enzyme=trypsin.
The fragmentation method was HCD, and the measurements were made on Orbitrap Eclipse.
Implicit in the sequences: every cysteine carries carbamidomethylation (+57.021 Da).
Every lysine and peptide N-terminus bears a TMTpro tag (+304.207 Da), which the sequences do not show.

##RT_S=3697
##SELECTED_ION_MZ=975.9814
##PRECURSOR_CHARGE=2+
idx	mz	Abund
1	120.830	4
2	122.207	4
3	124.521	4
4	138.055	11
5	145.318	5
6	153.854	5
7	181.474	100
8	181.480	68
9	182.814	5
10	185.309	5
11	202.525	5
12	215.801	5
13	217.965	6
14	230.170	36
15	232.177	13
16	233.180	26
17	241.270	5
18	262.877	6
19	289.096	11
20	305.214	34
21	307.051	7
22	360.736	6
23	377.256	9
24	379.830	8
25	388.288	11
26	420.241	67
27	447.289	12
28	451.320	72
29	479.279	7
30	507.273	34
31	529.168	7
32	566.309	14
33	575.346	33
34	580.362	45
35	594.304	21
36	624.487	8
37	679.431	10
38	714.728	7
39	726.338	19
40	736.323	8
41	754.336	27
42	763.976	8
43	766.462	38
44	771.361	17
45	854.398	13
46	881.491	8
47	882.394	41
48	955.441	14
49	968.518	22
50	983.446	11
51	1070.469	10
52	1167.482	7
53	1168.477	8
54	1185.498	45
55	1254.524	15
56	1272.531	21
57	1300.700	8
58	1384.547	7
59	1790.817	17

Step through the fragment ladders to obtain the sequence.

Precursor m/z = 975.9814, charge = 2+, neutral mass = 1949.948 Da.

The y ladder begins at 19.018 (water plus a proton) and is read from the C-terminus:
y1 451.320: +432.302 = K(+304.21)
y2 580.362: +129.042 = E
y3 679.431: +99.069 = V
y4 766.462: +87.031 = S
y5 881.491: +115.029 = possibly D
y6 968.518: +87.027 = S
MH+ exceeds the last y ion by 982.44, corresponding to a stretch that the mass alone does not identify

b ions read from the N-terminal end; the starting point is a proton (1.007):
b1 420.241: +419.234 = D with the terminal +304.21
b2 507.273: +87.032 = S
b3 594.304: +87.031 = S
b4 754.336: +160.032 = C(+57.02)
b5 882.394: +128.058 = Q
b6 983.446: +101.052 = T
b7 1070.469: +87.023 = S
b8 1185.498: +115.029 = possibly D
b9 1272.531: +87.033 = S
MH+ minus water minus the last b ion: 660.41 = a stretch that the mass alone does not identify

The steps fix DSSCQTS<115.029>SVEK, where a mass stands for residues that they leave open.

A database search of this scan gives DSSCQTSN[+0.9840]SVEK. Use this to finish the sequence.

115.029 = N[+0.9840] (calculated 115.027)
Calculated mass 1949.950 Da; observed 1949.948 Da.

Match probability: 99%
Peaks accounted for: [(289.096, "internal CQ"), (305.214, "whole tag"), (420.241, "b1+"), (451.320, "y1+"), (479.279, "a2+"), (507.273, "b2+"), (566.309, "a3+"), (580.362, "y2+"), (594.304, "b3+"), (679.431, "y3+"), (726.338, "a4+"), (736.323, "b4-H2O+"), (754.336, "b4+"), (766.462, "y4+"), (854.398, "a5+"), (881.491, "y5+"), (882.394, "b5+"), (955.441, "a6+"), (968.518, "y6+"), (983.446, "b6+"), (1070.469, "b7+"), (1167.482, "b8-H2O+"), (1168.477, "b8-NH3+"), (1185.498, "b8+"), (1254.524, "b9-H2O+"), (1272.531, "b9+")]